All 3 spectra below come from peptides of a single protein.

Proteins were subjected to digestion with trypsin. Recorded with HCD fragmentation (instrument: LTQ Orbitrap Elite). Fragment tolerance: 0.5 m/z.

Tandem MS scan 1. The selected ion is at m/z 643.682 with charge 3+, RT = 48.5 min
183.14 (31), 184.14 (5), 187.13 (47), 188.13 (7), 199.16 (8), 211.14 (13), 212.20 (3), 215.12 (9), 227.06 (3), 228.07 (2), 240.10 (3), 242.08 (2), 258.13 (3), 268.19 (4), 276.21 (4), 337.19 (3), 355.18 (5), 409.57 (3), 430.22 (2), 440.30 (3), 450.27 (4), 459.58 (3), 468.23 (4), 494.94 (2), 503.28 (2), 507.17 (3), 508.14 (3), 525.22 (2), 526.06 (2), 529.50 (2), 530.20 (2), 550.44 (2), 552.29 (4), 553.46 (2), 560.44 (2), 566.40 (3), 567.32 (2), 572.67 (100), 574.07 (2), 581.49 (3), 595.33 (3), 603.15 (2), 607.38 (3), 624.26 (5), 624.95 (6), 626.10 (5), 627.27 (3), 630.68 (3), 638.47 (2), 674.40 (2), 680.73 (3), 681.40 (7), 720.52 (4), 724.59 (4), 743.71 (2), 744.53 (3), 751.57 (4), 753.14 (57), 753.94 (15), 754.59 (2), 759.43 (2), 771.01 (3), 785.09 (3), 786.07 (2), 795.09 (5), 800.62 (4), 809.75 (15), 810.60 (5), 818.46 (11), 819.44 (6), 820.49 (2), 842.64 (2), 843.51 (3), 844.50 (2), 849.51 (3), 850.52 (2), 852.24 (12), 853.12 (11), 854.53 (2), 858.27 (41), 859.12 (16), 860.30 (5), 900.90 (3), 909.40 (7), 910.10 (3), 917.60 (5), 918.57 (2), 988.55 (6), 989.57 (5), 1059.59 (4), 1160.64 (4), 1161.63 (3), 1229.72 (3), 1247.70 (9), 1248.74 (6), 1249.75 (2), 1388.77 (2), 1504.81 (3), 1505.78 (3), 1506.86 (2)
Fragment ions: y2+ at 276.21, y4+ at 552.29, y5+ at 681.40, y6+ at 818.46, y7+ at 917.60, y8+ at 988.55, y9+ at 1059.59, y10+ at 1160.64, y11+ at 1247.70, y13++ at 724.59, y14+ at 1504.81, y14++ at 753.14, y15++ at 809.75, y16++ at 858.27, y16+++ at 572.67, b2+ at 215.12, b15++ at 771.01, a2+ at 187.13, y4+ 13C at 553.46, y6+ 13C at 819.44, y7+ 13C at 918.57, y10+ 13C at 1161.63, y14+ 13C at 1505.78
Rank 1: TIPIGSISTAAVHEYLEK - very strong

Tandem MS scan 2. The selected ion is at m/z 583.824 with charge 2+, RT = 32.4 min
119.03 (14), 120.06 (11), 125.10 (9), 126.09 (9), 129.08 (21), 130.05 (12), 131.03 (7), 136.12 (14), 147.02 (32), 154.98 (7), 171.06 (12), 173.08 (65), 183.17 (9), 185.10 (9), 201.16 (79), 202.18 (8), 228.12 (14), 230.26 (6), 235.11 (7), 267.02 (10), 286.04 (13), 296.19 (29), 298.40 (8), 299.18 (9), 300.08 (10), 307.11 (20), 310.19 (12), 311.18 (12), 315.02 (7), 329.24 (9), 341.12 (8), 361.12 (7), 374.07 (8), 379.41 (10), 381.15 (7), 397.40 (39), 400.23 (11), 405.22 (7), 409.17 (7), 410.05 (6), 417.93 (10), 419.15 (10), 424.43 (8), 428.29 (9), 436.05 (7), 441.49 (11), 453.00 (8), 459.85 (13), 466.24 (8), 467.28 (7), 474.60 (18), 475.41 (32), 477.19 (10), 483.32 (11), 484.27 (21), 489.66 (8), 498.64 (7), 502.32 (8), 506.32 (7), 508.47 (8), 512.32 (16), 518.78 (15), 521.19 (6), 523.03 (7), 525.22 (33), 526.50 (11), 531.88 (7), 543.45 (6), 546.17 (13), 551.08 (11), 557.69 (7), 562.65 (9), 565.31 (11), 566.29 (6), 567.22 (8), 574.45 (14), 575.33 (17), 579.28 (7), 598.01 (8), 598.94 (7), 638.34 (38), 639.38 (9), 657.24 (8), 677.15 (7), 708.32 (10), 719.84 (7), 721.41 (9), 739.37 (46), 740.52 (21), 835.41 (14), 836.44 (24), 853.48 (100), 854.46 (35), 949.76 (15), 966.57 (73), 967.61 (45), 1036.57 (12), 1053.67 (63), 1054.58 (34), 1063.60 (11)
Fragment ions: y1+ at 147.02, y2+ at 310.19, y3+ at 397.40, y4+ at 525.22, y5+ at 638.34, y6+ at 739.37, y7+ at 853.48, y8+ at 966.57, y9+ at 1053.67, b2+ at 201.16, b4+ at 428.29, y1-H2O+ at 129.08, y6-H2O+ at 721.41, y7-NH3+ at 836.44, y9-NH3+ at 1036.57, b2-H2O+ at 183.17, b3-H2O+ at 296.19, b5-NH3+ at 512.32, a2+ at 173.08, a4+ at 400.23, imm(Y) at 136.12, y5+ 13C at 639.38, y6+ 13C at 740.52, y7+ 13C at 854.46, y8+ 13C at 967.61, y9+ 13C at 1054.58
Rank 1: LSLNTLQSYK - very strong

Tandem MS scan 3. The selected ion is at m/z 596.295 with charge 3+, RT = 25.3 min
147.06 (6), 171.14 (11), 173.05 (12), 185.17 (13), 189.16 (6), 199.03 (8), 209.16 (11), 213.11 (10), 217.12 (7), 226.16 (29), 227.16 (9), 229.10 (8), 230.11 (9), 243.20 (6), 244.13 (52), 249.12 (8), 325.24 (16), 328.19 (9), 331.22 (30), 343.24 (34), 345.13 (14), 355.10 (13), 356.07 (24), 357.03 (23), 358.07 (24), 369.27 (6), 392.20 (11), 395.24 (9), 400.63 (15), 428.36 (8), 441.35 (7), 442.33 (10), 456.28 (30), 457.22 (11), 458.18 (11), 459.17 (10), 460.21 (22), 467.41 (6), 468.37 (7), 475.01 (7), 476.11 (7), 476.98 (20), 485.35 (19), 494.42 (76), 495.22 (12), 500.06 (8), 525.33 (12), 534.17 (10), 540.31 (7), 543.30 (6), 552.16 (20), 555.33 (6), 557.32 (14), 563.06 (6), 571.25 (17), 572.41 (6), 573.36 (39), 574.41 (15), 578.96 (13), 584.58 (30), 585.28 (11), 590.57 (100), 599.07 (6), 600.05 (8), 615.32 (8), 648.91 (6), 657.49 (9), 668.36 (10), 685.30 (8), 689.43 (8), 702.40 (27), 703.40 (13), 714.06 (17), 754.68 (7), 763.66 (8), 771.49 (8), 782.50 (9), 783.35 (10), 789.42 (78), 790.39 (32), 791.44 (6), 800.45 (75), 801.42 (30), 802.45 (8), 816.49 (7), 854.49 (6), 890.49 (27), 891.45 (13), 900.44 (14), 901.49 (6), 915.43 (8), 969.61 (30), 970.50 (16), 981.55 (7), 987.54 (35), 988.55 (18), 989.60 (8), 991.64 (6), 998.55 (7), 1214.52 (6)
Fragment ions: y1+ at 147.06, y3+ at 331.22, y4+ at 460.21, y5+ at 573.36, y6+ at 702.40, y7+ at 789.42, y7++ at 395.24, y8+ at 890.49, y9+ at 987.54, y9++ at 494.42, b3+ at 343.24, b4+ at 456.28, b5+ at 571.25, b7+ at 800.45, b9+ at 998.55, b9++ at 500.06, b11+ at 1214.52, y5-H2O+ at 555.33, b3-H2O+ at 325.24, b6-NH3+ at 668.36, b7-NH3+ at 783.35, b9-NH3+ at 981.55, a4+ at 428.36, b2-H2O+ or y2-H2O+ at 226.16, b2+ or y2+ at 244.13, parent-H2O+++ at 590.57, b4+ 13C at 457.22, b5+ 13C at 572.41, y5+ 13C at 574.41, y6+ 13C at 703.40, y7+ 13C at 790.39, b7+ 13C at 801.42, y8+ 13C at 891.45, y9+ 13C at 988.55
Rank 1: DKVIDNDPTSELESPK - very strong

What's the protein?
Tyrosine recombinase XerC (xerC, B8I2V9, Ruminiclostridium cellulolyticum).

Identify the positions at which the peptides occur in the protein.
LSLNTLQSYK (18-27), DKVIDNDPTSELESPK (87-102), TIPIGSISTAAVHEYLEK (175-192).

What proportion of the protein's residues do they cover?
covered=44; length=294 residues; coverage=15%